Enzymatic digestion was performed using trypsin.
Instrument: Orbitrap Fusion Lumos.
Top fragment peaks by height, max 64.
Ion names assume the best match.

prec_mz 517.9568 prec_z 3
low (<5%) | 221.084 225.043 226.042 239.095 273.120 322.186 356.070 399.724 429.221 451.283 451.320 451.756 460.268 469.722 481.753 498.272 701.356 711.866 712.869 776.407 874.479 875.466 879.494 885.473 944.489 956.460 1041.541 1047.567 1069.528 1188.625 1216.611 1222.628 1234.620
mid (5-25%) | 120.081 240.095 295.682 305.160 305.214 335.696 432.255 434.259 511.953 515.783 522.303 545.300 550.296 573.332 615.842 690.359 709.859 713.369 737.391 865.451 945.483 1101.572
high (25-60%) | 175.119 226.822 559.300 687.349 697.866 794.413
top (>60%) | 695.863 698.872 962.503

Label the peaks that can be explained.
175.119 y1; 322.186 y2; 522.303 y4; 737.391 y6; 794.413 y7; 865.451 y8; 962.503 y9; 481.753 y9^2+; 434.259 b1; 295.682 b2^2+; 451.756 b6^2+; 515.783 b7^2+; 559.300 b8^2+; 615.842 b9^2+; 305.160 y2-17; 776.407 y7-18; 944.489 y9-18; 945.483 y9-17; 1101.572 y10-17; 573.332 b2-17; 335.696 b3-17^2+; 399.724 b5-17^2+; 885.473 b6-17; 550.296 b8-18^2+; 511.953 p-18^3+; 273.120 internal-GSQ; 120.081 F immonium; 305.214 intact tag

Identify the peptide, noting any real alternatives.
(tmtpro)-ERPAGSQSLFR
Match confidence: very strong

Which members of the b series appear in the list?
b1, b2, b6, b7, b8 and b9.

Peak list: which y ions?
y1, y2, y4, y6, y7, y8 and y9.

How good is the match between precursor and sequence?
By calculation the m/z is 517.9569, which means an error of -0.3 ppm.